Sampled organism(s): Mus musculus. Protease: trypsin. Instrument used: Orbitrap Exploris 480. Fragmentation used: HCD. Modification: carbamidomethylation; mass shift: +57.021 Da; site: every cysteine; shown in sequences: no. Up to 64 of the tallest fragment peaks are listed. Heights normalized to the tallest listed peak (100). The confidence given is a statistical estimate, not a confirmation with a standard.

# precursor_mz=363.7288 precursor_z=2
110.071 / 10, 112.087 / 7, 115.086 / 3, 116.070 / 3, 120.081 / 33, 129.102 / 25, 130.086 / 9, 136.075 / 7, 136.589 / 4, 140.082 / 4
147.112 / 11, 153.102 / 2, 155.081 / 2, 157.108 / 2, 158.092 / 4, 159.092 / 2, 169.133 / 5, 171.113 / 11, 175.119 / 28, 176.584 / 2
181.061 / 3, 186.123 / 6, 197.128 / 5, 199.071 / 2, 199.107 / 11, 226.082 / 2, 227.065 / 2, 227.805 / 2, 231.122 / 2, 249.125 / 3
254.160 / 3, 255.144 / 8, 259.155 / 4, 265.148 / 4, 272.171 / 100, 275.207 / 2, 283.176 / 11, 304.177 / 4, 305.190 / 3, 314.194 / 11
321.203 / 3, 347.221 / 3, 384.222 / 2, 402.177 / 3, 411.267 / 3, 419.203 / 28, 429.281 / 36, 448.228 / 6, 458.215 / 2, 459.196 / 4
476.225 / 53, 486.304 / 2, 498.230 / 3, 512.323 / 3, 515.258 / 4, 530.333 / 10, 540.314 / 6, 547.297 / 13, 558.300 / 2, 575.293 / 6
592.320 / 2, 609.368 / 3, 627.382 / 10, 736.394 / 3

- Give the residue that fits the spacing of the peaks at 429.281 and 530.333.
  Here the gap is 101.052, a match for threonine (T) with its residue mass of 101.048.

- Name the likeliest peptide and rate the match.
  1. VPTPGKK	98%

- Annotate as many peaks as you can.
  129.102 y1-H2O, 130.086 y1-NH3, 147.112 y1, 169.133 a2, 197.128 b2, 275.207 y2, 305.190 y6-H2O++, 314.194 y6++, 429.281 y4, 512.323 y5-H2O, 530.333 y5, 609.368 y6-H2O, 627.382 y6

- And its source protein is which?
  Nucleolin (Ncl, P09405), residues 119 to 125.

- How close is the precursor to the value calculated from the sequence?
  m/z calculated: 363.7291. Resulting error: -0.7 ppm.

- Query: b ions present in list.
  b2.